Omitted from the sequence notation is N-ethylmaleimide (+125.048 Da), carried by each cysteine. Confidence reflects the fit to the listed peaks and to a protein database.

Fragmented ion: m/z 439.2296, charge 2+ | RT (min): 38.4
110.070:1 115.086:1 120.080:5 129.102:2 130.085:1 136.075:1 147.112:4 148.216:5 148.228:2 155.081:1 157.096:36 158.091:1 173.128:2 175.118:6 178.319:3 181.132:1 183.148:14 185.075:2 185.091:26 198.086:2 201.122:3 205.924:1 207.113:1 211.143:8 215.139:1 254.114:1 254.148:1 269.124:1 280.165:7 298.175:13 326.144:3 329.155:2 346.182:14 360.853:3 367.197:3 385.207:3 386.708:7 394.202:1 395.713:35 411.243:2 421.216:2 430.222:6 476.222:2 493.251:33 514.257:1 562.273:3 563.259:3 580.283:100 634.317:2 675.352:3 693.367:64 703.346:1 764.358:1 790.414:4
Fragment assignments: 120.080 is immonium F | 157.096 is a(2) | 158.091 is y(1)-17 | 173.128 is internal LS-28 | 175.118 is y(1) | 183.148 is internal PL-28 | 185.091 is b(2) | 201.122 is internal LS | 211.143 is internal PL | 280.165 is b(3)-18 | 298.175 is b(3) | 329.155 is y(3)-17 | 346.182 is y(3) | 367.197 is b(4)-18 | 385.207 is b(4) | 386.708 is y(7)-18^2+ | 395.713 is y(7)^2+ | 430.222 is precursor-18^2+ | 476.222 is y(4)-17 | 493.251 is y(4) | 562.273 is y(5)-18 | 563.259 is y(5)-17 | 580.283 is y(5) | 675.352 is y(6)-18 | 693.367 is y(6) | 703.346 is b(7) | 790.414 is y(7)
Proposed peptides:
1) SPLSFGNR (confident)
Modifications: none; Formula: C38H60N12O12; Monoisotopic mass: 876.4454 Da; Mass error: -0.8 ppm; Share of listed intensity explained: 89%; Cleavages seen: 6 of 7; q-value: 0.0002; Precursor neutral mass: 876.445 Da; Order not shown by the fragments: G6-N7

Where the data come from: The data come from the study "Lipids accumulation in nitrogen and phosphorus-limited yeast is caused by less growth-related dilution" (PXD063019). The study covers Yarrowia lipolytica and Rhodotorula toruloides. The sample: strain: IFO0880; material: cells; method: label-free data-dependent acquisition, Orbitrap Fusion Lumos. The peptides come from proteins digested with trypsin. Fragmentation mode: HCD.